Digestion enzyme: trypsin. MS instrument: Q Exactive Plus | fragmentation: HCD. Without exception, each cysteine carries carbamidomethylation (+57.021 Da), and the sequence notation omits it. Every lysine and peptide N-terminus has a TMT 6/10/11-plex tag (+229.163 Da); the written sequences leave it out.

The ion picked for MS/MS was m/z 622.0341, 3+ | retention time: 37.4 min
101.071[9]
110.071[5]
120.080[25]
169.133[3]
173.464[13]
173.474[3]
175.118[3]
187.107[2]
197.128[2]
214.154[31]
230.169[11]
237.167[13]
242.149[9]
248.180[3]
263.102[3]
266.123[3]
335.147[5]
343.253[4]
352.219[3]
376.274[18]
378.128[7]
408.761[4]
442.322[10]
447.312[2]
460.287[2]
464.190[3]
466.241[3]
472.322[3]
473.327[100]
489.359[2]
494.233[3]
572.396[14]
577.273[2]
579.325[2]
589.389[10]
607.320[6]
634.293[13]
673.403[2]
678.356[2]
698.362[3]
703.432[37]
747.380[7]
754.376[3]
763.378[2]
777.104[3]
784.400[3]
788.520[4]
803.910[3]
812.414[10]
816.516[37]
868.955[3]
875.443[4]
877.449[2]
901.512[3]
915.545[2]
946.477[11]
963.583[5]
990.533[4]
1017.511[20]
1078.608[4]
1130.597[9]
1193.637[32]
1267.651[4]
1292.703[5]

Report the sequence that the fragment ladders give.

With m/z 622.0341 and charge 3+, the precursor has a neutral mass of 1863.080 Da.

y ions read from the C-terminal end; the starting point is water plus a proton (19.018):
y1 376.274: +357.256 = K(+229.16)
y2 473.327: +97.053 = P
y3 572.396: +99.069 = V
y? 901.512: +329.116 = residues left unassigned
Mass difference, last y ion to MH+: 962.58 = residues left unassigned

b ions read from the N-terminal end; the starting point is a proton (1.007):
b1 343.253: +342.246 = L/I with the terminal +229.16
b2 442.322: +99.069 = V
b3 589.389: +147.067 = F
b4 703.432: +114.043 = N
b5 816.516: +113.084 = L/I
b6 963.583: +147.067 = F
b7 1078.608: +115.025 = D
b8 1193.637: +115.029 = D
b9 1292.703: +99.066 = V
Subtracting water and the last b ion from MH+: 553.37 = residues left unassigned

The spectrum matches IVFNLFDDVVPK, whose calculated mass is 1863.091 Da. The masses do not tell L from I, so that choice is not read from the ladders.

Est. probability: 99%
Labelled peaks: 473.327 y2 | 816.516 b5 | 703.432 b4 | 1193.637 b8 | 120.080 imm F | 376.274 y1 | 572.396 y3 | 237.167 y2++ | 230.169 tag ion | 589.389 b3 | 442.322 b2 | 378.128 FDD internal | 963.583 b6 | 1292.703 b9 | 788.520 a5 | 1078.608 b7 | 343.253 b1 | 169.133 VP-CO internal | 901.512 y6 | 263.102 FD internal | 197.128 VP internal